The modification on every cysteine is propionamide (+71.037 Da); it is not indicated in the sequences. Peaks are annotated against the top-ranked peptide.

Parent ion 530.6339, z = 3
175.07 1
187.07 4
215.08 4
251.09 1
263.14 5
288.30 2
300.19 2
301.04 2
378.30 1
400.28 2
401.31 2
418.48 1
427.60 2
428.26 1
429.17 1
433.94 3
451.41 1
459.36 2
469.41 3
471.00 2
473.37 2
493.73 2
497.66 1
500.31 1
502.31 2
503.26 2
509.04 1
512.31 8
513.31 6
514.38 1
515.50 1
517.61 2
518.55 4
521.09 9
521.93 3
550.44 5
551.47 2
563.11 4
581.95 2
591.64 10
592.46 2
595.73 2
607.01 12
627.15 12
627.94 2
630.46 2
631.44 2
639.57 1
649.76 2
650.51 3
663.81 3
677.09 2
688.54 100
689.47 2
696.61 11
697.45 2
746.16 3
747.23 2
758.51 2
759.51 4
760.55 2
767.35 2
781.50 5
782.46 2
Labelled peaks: 550.44 is y9^2 | 607.01 is y10^2 | 688.54 is y11^2 | 215.08 is b2 | 473.37 is b4-H2O | 187.07 is a2
Putative peptide: TLYILDETKIPQR, 99%
Modified residues: none | Elemental formula: C72H120N18O22 | Mass error: -1.6 ppm | Share of listed intensity explained: 43% | Bond coverage: 3 of 12 | Order not shown by the fragments: T1-L2, L5-R13

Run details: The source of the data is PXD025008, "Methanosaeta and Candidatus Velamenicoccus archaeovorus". Sample conditions: run type: fraction series; organism: Methanosaeta and Candidatus Velamenicoccus archaeovorus (enrichment culture); material: cells; medium: methanogenic medium with limonene as carbon source; extract: 10 000 S pellet (10kS cells); fraction: gel slice 02. Cleaved with trypsin. The spectra come from LTQ Orbitrap Velos, and fragmentation was by CID. Expect fragment mass errors of up to 0.5 m/z.